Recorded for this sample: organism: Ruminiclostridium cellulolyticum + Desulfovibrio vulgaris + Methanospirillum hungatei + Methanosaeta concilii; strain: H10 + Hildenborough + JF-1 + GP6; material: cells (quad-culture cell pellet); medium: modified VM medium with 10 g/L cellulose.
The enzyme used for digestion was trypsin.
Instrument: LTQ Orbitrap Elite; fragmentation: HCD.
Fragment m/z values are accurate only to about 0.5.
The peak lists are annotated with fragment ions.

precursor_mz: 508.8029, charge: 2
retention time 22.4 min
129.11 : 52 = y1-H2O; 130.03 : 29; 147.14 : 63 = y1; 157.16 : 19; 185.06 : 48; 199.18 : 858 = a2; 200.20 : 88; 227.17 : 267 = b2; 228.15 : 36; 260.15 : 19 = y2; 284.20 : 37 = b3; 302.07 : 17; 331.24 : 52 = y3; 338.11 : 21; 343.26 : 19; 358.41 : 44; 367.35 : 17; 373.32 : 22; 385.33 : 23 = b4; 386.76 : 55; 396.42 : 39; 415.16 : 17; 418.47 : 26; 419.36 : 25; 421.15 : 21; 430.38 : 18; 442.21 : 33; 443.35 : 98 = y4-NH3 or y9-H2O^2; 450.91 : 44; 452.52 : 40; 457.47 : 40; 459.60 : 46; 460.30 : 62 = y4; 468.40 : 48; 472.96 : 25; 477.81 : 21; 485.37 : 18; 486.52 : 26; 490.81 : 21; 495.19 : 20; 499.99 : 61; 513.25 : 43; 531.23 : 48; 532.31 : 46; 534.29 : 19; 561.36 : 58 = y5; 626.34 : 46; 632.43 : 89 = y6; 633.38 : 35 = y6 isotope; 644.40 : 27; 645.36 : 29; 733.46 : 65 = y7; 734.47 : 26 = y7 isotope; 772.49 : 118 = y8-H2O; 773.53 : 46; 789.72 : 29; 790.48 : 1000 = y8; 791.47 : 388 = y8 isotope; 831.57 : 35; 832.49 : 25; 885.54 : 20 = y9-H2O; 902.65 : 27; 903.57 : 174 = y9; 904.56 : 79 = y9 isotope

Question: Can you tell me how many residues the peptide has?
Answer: Length: 10 residues.

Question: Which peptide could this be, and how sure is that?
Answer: LLGTATEAIK
Probability: 99%

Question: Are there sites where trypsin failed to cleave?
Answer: No, none.